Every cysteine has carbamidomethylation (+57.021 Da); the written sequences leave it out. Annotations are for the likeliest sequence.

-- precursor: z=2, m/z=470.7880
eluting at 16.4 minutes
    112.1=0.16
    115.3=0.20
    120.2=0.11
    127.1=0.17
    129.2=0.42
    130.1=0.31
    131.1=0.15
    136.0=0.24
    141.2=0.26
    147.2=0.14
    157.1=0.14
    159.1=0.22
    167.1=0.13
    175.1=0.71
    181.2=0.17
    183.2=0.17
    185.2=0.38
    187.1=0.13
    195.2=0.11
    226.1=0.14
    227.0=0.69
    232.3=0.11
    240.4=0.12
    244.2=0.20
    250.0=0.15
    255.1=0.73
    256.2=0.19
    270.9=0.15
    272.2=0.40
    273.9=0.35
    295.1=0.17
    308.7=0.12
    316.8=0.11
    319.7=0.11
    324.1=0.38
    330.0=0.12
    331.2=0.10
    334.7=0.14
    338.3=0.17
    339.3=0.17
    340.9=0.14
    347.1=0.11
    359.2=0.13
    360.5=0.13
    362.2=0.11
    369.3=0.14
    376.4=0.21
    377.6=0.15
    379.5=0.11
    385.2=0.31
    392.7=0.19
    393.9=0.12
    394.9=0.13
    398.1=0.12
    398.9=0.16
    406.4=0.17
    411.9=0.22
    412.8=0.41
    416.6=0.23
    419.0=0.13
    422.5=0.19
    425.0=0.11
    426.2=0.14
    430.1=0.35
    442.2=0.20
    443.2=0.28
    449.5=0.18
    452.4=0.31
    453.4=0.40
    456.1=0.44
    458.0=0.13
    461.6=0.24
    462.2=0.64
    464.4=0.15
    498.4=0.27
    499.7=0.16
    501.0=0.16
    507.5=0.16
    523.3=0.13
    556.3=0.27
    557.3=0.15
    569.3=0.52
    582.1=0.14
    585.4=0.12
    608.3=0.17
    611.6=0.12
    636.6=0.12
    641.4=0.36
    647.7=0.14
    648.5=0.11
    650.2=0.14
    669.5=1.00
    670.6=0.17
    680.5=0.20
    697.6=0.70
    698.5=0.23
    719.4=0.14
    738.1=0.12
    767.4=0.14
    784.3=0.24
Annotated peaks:
175.1	y1
272.2	y2
385.2	y3
498.4	y4
569.3	y5
697.6	y6
244.2	b2
443.2	b4
556.3	b5
669.5	b6
226.1	b2-H2O
227.0	b2-NH3
462.2	precursor-H2O^2
670.6	b6 13C
698.5	y6 13C
Ranked matches:
1. SRQALLPR (0.99)
Modifications: none | Chemical formula: C40H73N15O11 | Calculated mass: 939.5614 Da | Precursor mass error: +0.1 ppm | Explained intensity: 29% | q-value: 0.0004 | Measured neutral mass: 939.561 Da | Residues whose order the peaks leave open: S1-R2

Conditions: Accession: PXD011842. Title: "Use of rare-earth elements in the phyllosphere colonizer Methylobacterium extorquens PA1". Taxonomy: Methylorubrum extorquens PA1. Experimental condition: strain: PA1; material: bacterial cells. Digestion was done with trypsin. For these measurements the instrument was Orbitrap Fusion and fragmentation was done by HCD. Fragment tolerance: 0.5 m/z.